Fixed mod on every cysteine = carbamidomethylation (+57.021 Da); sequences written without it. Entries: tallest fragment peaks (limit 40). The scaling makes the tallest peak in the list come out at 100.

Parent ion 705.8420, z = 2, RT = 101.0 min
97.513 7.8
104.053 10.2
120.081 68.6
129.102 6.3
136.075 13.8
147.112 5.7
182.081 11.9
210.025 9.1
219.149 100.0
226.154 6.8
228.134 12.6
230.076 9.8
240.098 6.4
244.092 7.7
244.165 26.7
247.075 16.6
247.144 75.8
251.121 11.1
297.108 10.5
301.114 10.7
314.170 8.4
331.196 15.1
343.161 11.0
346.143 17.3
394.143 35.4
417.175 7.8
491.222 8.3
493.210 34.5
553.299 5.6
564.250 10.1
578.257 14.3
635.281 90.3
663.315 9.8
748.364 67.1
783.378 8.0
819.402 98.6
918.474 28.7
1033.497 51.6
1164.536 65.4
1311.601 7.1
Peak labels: 147.112 = y(1) +K, 244.165 = y(2) +P, 331.196 = y(3) +S, 491.222 = y(4) +C, 578.257 = y(5) +S, 635.281 = y(6) +G, 748.364 = y(7) +I, 819.402 = y(8) +A, 918.474 = y(9) +V, 1033.497 = y(10) +D, 1164.536 = y(11) +M, 1311.601 = y(12) +F, 247.144 = b(2) +VF, 493.210 = b(4) +MD, 663.315 = b(6) +VA, 129.102 = y(1)-18, 226.154 = y(2)-18, 314.170 = y(3)-17, 219.149 = a(2), 247.075 = internal MD, 346.143 = internal MDV, 394.143 = internal FMD, 104.053 = immonium M, 120.081 = immonium F
Proposed peptides:
1. VFMDVAIGSCSPK (very high)
Elemental formula: C61H99N15O19S2
Precursor error: +0.8 ppm
Cleavages seen: 12 of 12
Order taken from the database: none

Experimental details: The study covers Leishmania tarentolae and Trypanosoma cruzi cruzi. The protein sample was treated with trypsin for digestion. Data acquired on Q Exactive.